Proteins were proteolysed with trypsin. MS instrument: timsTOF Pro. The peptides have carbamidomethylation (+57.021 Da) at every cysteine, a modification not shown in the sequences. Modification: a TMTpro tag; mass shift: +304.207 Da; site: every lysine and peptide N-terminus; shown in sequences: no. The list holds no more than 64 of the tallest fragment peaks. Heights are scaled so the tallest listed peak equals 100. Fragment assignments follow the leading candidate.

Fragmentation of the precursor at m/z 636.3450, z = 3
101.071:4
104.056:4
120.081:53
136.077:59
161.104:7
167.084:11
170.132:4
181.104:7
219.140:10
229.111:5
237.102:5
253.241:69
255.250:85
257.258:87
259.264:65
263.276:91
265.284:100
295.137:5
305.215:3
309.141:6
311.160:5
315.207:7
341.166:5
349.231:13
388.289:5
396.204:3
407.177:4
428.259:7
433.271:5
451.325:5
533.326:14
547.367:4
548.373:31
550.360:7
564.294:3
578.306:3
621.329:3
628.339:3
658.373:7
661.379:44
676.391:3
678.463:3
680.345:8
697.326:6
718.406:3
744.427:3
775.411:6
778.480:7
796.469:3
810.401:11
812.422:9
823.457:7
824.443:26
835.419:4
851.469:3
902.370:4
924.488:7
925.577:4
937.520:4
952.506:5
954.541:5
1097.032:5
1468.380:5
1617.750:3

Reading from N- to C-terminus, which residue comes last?
Lysine, written K.

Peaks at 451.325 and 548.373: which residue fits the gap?
The difference is 97.048, which corresponds to proline (P), residue mass 97.053.

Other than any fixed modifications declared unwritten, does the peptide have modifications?
No, there is none to report.

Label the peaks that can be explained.
m/z 451.325: y1
m/z 548.373: y2
m/z 533.326: b2
m/z 661.379: b3
m/z 824.443: b4
m/z 952.506: b5
m/z 937.520: y5-H2O
m/z 407.177: internal-QMF
m/z 101.071: immonium Q
m/z 120.081: immonium F
m/z 136.077: immonium Y
m/z 305.215: intact tag

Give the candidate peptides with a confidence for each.
LDQYQMFEPK 0.99